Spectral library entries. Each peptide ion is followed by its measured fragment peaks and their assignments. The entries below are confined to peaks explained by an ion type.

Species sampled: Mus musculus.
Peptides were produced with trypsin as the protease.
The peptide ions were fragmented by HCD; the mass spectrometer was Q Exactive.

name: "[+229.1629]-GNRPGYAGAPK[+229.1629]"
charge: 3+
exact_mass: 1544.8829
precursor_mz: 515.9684
peaks:
  112.087: 7  # immonium R-NH3
  136.076: 74  # immonium Y
  155.081: 12  # int(PG)
  230.170: 71  # whole tag
  237.168: 33  # y2++
  279.171: 15  # b3++
  287.191: 6  # b1
  318.145: 6  # int(PGY)
  319.184: 7  # b4-NH3++
  347.695: 8  # b5-NH3++
  376.276: 43  # y1
  401.234: 7  # b2
  429.227: 8  # b6-NH3++
  473.328: 100  # y2
  501.769: 15  # b8++
  537.288: 17  # b9++
  540.309: 29  # b3-NH3
  544.365: 8  # y3
  557.338: 6  # b3
  601.386: 30  # y4
  672.424: 19  # y5
  694.384: 78  # b5-NH3
  857.444: 12  # b6-NH3
  985.504: 9  # b8-NH3
  989.561: 11  # y8
  1002.529: 8  # b8
  1045.573: 35  # a9
  1056.540: 9  # b9-NH3
  1073.568: 15  # b9
Probability correct: 0.99

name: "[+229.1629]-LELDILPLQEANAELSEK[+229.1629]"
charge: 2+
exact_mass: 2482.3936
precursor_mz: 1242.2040
peaks:
  183.149: 3  # int(LP-CO)
  211.143: 2  # int(LP)
  230.169: 42  # whole tag
  258.108: 1  # int(QE)
  315.258: 8  # a1
  339.201: 6  # int(PLQ)
  343.253: 13  # b1
  376.274: 20  # y1
  444.300: 5  # a2
  468.244: 4  # int(PLQE)
  472.295: 25  # b2
  505.317: 7  # y2
  539.280: 2  # int(PLQEA)
  557.384: 3  # a3
  585.379: 9  # b3
  592.348: 16  # y3
  653.324: 2  # int(PLQEAN)
  700.405: 100  # b4
  705.432: 13  # y4
  785.494: 7  # a5
  813.489: 43  # b5
  816.464: 2  # y5-H2O
  834.474: 7  # y5
  898.578: 5  # a6
  905.511: 7  # y6
  908.562: 1  # b6-H2O
  926.572: 35  # b6
  1002.531: 1  # y7-NH3
  1019.553: 7  # y7
  1023.624: 2  # b7
  1090.591: 8  # y8
  1136.710: 2  # b8
  1201.622: 1  # y9-H2O
  1219.633: 5  # y9
  1264.766: 2  # b9
  1330.665: 2  # y10-NH3
  1347.690: 4  # y10
  1393.808: 1  # b10
  1460.773: 2  # y11
  1539.814: 2  # y12-H2O
  1540.799: 2  # y12-NH3
  1557.827: 23  # y12
  1670.910: 4  # y13
  1783.997: 2  # y14
Probability correct: 0.99